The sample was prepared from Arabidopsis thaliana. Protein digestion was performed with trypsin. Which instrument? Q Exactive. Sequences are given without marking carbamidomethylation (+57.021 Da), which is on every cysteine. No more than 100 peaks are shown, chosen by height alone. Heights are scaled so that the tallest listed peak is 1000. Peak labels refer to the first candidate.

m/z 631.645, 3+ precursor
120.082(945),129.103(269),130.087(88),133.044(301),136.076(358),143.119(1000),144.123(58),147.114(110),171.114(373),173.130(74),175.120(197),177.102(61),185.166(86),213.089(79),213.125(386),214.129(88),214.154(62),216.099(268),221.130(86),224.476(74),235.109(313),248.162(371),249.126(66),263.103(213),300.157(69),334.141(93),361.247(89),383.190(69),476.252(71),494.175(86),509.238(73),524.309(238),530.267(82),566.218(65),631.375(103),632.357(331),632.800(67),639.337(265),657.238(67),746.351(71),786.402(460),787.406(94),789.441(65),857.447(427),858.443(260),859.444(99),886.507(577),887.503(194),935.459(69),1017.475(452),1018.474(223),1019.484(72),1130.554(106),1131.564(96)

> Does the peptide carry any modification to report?
None.

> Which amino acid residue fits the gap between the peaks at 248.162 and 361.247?
With a residue mass of 113.084, leucine or isoleucine (L/I) matches the gap of 113.085.

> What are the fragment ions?
y1 (147.114) | y2 (248.162) | y3 (361.247) | y4 (524.309) | y5 (639.337) | y6 (786.402) | y7 (857.447) | y8 (1017.475) | y8++ (509.238) | y9 (1130.554) | b2 (171.114) | b3 (300.157) | y1-H2O (129.103) | y1-NH3 (130.087) | b4-H2O (383.190) | b5-H2O (530.267) | b7-NH3 (746.351) | a2 (143.119) | int(SQ) (216.099) | int(TF-CO) (221.130) | int(FS) (235.109) | int(TF) (249.126) | int(FD) (263.103) | int(AFD) (334.141) | int(FSQL) (476.252) | int(CAFD) (494.175) | F immonium (120.082) | C(cam) immonium (133.044) | Y immonium (136.076) | a2 isotope (144.123) | y6 isotope (787.406) | y7 isotope (858.443) | y7 2nd isotope (859.444) | y8 isotope (1018.474) | y8 2nd isotope (1019.484) | y9 isotope (1131.564)

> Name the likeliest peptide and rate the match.
1. GLETFSQLCAFDYITK (0.99)